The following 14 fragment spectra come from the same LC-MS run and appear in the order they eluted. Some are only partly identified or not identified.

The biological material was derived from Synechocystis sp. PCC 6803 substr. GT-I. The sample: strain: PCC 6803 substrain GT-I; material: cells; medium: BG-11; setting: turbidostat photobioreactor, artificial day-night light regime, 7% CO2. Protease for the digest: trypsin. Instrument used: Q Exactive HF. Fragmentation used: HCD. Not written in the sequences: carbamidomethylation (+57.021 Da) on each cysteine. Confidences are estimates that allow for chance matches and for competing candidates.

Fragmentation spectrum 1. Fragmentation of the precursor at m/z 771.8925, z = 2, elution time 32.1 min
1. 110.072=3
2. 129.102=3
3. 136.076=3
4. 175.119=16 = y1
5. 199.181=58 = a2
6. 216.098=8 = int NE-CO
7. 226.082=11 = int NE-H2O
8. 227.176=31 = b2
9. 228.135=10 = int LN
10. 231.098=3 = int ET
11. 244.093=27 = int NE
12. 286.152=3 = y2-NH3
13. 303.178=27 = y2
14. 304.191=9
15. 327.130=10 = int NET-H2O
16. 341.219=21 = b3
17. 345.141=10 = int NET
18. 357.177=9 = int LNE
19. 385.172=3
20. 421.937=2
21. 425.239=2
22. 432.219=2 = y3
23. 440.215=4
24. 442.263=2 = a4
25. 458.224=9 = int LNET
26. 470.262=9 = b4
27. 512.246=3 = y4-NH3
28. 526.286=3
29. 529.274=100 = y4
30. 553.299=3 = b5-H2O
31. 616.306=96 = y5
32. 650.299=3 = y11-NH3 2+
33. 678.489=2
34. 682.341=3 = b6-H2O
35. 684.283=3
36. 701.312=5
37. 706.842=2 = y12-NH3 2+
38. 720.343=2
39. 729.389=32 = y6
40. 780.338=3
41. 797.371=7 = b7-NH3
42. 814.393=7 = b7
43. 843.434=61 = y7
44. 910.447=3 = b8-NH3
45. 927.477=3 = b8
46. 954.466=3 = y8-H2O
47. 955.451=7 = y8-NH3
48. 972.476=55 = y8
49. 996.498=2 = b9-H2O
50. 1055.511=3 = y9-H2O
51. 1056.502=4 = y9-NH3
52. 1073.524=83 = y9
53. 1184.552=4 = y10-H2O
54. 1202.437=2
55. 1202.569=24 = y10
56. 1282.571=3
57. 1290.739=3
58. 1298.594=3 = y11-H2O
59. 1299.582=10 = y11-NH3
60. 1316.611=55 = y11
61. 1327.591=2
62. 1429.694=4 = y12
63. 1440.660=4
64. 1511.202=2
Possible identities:
#1 ILNETENLSPEQR, probability 99%

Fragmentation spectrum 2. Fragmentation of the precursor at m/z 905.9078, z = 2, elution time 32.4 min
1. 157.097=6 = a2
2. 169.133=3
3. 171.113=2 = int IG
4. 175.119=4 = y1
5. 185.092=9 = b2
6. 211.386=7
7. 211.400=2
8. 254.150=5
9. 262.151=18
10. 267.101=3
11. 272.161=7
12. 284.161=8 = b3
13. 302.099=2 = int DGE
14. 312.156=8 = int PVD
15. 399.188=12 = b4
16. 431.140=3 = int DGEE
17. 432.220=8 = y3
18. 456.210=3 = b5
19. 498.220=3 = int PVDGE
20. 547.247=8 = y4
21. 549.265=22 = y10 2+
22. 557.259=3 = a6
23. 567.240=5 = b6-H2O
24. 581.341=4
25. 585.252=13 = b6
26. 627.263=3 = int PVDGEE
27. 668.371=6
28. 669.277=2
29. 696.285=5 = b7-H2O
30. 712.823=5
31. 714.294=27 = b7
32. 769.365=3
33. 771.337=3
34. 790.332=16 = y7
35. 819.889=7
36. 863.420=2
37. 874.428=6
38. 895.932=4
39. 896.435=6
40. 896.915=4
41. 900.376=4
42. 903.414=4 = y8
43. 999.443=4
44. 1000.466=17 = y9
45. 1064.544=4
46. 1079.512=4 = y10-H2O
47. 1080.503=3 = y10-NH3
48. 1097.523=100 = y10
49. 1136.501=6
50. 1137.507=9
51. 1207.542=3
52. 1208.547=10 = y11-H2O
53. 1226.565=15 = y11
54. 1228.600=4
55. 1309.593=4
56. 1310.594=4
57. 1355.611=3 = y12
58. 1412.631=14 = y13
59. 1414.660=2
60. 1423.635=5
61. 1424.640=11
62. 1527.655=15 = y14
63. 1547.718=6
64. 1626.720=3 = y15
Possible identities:
#1 SPVDGEEPPIGADDQER, probability 99%

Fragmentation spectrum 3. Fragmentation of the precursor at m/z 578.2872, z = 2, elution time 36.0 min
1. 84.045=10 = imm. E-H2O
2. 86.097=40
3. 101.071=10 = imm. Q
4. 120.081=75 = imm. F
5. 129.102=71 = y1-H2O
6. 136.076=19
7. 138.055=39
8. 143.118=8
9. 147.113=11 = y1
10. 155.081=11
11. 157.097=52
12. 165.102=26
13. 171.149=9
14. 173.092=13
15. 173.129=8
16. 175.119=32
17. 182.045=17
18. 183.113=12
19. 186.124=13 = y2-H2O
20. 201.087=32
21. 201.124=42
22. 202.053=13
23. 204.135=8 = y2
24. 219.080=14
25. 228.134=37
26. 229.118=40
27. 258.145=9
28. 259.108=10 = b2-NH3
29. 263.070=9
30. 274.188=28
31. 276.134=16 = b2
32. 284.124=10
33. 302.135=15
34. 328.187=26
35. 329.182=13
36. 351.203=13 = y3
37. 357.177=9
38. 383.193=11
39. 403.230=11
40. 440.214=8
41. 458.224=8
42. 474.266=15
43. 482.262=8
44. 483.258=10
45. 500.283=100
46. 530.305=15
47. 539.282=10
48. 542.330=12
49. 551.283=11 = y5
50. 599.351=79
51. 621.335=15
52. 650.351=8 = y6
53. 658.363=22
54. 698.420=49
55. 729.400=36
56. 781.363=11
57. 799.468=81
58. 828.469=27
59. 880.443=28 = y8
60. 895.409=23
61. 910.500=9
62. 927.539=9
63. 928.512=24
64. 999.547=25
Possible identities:
#1 FQTEVAEFGK, probability 90%
Probable second peptide in the scan: GVAETVVPEVR (2+, m/z 578.32): 157.097 is b2 | 175.119 is y1 | 228.134 is b3 | 274.188 is y2 | 357.177 is b4 | 403.230 is y3 | 458.224 is b5 | 500.283 is y4 | 599.351 is y5 | 698.420 is y6 | 799.468 is y7 | 928.512 is y8 | 999.547 is y9

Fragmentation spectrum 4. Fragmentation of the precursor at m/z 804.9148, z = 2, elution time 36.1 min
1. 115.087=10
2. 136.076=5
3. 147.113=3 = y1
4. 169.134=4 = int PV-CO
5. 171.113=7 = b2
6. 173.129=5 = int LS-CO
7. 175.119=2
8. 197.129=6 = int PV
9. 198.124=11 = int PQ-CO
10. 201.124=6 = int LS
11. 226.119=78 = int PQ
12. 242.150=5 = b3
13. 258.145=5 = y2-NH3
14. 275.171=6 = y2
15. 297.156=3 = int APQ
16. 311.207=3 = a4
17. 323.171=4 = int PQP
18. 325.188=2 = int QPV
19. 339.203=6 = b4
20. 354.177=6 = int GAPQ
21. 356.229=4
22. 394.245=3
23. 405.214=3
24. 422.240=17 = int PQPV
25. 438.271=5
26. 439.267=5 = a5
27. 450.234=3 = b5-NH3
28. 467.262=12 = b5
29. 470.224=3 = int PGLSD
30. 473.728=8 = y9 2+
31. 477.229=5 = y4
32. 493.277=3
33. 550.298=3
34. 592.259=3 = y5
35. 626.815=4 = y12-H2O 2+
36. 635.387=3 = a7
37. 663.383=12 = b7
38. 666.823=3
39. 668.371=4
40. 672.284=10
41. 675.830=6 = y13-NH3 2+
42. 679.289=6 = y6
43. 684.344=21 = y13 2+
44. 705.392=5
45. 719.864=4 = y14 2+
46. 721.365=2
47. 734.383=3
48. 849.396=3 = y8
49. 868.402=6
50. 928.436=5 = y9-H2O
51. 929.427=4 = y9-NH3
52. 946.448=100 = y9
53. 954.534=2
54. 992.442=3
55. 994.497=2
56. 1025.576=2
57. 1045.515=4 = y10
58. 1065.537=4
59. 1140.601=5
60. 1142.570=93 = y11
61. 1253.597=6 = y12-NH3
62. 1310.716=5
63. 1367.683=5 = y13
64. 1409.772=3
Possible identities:
#1 IGAPQPVPGLSDSDQK, probability 99%

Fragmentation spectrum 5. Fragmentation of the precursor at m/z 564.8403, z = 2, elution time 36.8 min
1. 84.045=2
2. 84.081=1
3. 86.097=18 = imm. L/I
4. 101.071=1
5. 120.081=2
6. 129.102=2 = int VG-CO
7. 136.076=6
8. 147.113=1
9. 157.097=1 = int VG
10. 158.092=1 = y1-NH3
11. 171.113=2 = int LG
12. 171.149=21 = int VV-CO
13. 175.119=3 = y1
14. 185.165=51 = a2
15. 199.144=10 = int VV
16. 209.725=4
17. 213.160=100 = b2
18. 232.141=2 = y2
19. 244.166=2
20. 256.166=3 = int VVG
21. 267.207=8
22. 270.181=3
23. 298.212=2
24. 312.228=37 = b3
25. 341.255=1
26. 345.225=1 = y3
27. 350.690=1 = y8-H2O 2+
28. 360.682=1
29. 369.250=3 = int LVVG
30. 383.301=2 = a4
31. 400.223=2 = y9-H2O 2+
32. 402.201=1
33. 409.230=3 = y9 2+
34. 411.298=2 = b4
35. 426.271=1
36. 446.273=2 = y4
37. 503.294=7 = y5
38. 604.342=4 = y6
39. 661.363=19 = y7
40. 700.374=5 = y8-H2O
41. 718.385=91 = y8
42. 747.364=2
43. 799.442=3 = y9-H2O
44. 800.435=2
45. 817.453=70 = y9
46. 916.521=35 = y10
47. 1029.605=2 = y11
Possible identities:
#1 VLVVGGTGTLGR, probability 99%

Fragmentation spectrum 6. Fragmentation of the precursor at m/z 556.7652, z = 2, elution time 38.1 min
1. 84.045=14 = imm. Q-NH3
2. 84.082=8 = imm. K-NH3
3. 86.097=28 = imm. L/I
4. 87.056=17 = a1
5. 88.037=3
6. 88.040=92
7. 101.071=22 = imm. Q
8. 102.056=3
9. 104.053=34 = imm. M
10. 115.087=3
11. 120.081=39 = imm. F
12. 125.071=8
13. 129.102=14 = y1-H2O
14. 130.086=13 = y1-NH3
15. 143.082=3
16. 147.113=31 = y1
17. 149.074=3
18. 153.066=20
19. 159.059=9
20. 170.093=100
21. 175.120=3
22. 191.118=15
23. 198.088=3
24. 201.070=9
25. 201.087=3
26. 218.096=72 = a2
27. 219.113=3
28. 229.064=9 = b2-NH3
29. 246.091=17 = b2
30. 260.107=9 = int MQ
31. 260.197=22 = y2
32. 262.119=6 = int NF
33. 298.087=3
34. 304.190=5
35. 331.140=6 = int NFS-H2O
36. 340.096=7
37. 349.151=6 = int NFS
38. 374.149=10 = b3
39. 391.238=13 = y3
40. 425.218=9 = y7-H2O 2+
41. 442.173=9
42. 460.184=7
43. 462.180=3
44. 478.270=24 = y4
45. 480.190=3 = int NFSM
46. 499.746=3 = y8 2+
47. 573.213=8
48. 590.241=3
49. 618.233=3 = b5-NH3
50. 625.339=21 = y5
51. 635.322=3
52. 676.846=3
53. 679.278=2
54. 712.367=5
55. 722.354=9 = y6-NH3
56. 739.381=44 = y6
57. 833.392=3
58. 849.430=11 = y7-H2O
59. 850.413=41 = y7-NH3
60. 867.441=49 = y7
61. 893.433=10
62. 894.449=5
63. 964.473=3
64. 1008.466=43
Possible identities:
#1 NMQNFSMLK, probability 99%

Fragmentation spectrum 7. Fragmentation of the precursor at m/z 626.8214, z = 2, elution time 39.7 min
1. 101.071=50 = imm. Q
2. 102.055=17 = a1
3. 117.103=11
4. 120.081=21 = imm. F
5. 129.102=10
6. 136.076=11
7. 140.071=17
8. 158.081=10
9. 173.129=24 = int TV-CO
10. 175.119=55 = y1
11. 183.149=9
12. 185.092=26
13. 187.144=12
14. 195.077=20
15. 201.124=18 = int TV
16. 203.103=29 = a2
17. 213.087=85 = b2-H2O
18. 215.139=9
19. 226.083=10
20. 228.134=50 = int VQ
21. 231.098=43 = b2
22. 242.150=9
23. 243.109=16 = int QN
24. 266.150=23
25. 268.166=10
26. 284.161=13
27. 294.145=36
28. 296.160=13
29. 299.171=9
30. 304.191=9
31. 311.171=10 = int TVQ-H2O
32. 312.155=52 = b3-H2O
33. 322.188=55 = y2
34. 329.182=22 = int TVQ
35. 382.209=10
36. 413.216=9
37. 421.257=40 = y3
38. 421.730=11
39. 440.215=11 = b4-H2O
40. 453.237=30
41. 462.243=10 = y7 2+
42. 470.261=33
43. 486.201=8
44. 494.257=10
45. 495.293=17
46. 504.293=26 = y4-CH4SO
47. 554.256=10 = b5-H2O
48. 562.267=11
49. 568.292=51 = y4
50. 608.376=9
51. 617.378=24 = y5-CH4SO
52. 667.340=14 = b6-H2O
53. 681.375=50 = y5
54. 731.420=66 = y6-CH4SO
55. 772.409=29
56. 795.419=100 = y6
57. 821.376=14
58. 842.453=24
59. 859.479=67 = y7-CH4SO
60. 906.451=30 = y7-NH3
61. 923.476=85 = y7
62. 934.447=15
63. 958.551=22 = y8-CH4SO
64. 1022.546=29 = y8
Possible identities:
#1 ETVQNLM[+15.9949]VFR, probability 99%

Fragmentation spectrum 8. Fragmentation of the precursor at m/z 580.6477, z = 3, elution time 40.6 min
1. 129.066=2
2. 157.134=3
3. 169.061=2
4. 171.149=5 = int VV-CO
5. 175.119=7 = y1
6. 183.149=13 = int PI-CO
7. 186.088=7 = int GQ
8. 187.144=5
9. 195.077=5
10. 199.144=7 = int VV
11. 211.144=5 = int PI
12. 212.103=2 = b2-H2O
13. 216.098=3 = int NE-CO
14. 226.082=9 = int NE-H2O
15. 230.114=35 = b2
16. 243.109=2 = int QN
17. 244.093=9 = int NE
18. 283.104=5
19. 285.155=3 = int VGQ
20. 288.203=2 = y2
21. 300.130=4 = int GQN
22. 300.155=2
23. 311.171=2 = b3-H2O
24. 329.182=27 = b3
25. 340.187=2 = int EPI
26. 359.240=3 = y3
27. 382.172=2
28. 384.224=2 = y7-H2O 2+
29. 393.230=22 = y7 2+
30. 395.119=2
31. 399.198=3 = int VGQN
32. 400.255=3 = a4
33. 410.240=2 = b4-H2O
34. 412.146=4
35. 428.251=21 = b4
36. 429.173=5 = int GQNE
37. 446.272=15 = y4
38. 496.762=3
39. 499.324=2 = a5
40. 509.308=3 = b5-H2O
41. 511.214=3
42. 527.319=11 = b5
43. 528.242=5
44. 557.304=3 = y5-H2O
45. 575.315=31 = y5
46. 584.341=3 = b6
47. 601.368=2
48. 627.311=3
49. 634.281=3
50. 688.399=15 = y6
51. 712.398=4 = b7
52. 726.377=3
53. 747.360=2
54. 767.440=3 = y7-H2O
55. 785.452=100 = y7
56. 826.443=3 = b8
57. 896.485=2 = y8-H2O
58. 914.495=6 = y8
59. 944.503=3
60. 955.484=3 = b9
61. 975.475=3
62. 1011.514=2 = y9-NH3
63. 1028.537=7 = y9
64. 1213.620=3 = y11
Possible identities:
#1 TQVVVGQNEPIESALR, probability 99%

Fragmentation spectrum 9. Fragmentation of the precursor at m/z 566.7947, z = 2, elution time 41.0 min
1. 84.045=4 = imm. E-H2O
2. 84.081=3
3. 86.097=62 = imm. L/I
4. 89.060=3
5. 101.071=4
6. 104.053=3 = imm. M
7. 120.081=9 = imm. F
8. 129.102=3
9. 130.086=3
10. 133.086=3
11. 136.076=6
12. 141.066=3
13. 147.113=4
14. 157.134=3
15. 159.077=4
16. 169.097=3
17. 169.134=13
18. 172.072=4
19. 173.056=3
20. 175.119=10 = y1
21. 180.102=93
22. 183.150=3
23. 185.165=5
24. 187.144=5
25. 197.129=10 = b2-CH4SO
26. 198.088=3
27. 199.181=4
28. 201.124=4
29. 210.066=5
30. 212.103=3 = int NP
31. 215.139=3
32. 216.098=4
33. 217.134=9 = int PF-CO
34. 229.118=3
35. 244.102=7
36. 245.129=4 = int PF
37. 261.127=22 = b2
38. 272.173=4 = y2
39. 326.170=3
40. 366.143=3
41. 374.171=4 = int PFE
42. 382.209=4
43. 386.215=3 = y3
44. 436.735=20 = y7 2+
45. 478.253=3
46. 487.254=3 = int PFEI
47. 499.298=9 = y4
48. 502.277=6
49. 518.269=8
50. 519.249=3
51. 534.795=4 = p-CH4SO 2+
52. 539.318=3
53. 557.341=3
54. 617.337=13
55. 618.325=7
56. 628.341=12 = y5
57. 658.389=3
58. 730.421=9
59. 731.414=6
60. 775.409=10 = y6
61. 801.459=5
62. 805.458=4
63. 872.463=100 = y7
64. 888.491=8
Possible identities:
#1 LM[+15.9949]PFEINPR, probability 99%
Probable second peptide in the scan: SAGLFTPSVVR (2+, m/z 567.32): 159.077 is b2 | 216.098 is b3 | 557.341 is y5 | 658.389 is y6 | 805.458 is y7

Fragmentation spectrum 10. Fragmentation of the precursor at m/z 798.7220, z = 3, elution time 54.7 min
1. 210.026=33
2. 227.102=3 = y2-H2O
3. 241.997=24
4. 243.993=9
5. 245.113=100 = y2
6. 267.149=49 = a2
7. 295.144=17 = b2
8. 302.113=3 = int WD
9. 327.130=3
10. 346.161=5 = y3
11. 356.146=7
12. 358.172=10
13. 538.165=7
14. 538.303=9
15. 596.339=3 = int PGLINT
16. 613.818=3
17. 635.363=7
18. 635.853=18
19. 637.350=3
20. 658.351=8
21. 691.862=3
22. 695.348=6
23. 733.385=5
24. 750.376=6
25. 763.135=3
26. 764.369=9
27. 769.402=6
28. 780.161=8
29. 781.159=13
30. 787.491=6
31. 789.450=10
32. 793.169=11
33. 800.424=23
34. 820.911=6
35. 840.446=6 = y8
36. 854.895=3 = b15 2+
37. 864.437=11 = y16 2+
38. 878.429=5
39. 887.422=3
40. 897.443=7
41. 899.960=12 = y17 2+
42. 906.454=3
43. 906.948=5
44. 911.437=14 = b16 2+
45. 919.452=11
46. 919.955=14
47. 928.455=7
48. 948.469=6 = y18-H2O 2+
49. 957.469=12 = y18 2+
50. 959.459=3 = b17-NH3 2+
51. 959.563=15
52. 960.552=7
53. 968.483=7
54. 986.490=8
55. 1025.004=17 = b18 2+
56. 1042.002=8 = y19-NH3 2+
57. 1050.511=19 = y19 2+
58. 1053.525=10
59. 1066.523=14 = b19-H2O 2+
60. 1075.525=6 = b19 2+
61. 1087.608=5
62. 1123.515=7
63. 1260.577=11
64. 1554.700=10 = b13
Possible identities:
#1 FFWDAPGDRPLDHPGLINTPE, probability 90%

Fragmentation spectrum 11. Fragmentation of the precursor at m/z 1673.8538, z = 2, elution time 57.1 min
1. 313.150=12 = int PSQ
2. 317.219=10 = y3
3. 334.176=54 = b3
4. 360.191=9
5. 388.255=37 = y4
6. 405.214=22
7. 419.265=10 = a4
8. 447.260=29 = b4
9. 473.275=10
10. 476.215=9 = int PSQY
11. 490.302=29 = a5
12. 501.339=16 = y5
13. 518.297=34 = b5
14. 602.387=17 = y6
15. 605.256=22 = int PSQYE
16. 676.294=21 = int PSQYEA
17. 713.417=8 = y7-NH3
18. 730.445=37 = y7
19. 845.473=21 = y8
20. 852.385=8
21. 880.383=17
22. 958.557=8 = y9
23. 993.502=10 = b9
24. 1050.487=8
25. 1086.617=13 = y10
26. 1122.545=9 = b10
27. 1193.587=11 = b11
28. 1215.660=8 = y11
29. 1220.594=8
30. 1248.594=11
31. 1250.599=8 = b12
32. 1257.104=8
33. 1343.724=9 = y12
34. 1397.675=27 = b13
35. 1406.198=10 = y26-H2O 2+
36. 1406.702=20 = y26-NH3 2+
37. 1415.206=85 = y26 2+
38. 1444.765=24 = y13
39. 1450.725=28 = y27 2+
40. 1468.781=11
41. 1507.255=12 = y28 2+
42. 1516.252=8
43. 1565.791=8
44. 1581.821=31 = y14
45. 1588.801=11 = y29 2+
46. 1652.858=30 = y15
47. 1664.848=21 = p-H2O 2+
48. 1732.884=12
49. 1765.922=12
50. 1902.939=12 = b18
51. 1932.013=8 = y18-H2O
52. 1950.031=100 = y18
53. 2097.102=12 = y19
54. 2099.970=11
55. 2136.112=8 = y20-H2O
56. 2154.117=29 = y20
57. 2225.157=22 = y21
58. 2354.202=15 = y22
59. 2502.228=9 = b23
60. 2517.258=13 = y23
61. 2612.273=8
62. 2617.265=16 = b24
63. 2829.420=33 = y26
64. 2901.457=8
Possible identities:
#1 GIYLAPSQYEAGFPSLAHTQEQIDQTIAVAK, probability 99%

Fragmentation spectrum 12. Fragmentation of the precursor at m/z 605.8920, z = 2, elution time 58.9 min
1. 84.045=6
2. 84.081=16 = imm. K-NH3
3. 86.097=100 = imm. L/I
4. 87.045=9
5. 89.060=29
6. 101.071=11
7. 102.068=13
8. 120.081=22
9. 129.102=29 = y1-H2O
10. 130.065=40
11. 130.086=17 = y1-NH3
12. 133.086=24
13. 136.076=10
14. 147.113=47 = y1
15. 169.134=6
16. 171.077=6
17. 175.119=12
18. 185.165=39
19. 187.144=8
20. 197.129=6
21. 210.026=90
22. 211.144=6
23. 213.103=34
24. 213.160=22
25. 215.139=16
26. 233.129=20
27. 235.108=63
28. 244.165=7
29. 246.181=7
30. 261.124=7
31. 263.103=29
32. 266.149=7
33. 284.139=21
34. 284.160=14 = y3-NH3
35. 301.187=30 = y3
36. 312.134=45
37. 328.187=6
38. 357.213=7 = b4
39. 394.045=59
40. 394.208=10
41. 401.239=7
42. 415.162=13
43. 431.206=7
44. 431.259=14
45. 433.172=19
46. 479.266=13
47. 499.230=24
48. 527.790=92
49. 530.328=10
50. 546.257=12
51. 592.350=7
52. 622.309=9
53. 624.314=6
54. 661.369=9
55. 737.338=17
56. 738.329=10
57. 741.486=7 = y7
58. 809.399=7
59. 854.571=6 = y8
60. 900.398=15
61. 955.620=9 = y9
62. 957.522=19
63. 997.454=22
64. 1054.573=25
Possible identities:
#1 AAITLTLLLPGK, probability 90%

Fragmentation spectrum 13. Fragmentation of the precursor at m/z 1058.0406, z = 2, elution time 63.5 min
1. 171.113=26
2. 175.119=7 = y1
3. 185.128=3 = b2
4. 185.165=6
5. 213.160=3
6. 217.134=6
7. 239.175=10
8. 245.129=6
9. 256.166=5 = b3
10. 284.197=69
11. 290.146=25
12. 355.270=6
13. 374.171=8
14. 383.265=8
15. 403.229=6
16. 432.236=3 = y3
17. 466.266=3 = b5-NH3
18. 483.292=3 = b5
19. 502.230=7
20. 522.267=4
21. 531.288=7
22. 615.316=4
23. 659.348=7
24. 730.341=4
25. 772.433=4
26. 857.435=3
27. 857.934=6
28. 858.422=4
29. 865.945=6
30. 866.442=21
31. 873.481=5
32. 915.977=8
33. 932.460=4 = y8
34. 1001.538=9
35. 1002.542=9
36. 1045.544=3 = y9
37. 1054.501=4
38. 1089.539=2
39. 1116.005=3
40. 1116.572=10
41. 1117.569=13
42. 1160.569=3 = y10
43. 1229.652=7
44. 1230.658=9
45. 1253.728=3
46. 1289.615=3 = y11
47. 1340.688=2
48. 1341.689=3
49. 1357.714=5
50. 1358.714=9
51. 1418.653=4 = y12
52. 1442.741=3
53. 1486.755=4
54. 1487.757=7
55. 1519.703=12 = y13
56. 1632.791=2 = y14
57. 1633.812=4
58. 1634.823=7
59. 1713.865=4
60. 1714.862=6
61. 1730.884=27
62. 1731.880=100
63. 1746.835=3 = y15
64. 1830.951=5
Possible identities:
#1 LAALNITEEDITNAVDWAR, probability 90%

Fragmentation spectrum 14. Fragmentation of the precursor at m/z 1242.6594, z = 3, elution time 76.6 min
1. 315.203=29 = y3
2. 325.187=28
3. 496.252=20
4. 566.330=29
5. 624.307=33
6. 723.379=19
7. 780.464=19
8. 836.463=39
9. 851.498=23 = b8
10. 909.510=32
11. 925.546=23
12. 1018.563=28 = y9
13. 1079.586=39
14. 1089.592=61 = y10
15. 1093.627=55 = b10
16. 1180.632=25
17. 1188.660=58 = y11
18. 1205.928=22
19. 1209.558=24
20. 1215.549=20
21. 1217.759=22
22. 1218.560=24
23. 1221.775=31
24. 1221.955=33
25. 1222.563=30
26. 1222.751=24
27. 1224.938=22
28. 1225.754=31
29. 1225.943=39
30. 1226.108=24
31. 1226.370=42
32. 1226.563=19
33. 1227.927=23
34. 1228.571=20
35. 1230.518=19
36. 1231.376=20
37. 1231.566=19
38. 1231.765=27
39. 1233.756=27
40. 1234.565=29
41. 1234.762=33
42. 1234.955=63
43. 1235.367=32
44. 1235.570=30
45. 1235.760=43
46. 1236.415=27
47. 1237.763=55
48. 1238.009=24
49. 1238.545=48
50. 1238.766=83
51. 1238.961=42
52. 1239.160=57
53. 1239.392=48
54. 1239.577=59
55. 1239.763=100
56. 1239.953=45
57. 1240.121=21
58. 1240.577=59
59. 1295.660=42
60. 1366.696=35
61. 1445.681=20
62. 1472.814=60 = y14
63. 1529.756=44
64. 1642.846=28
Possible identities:
#1 AIPVQLQTLEPSSVVDSNEFVGNLVATNFVELAPK, probability 60%
#2 something unlisted, probability 40%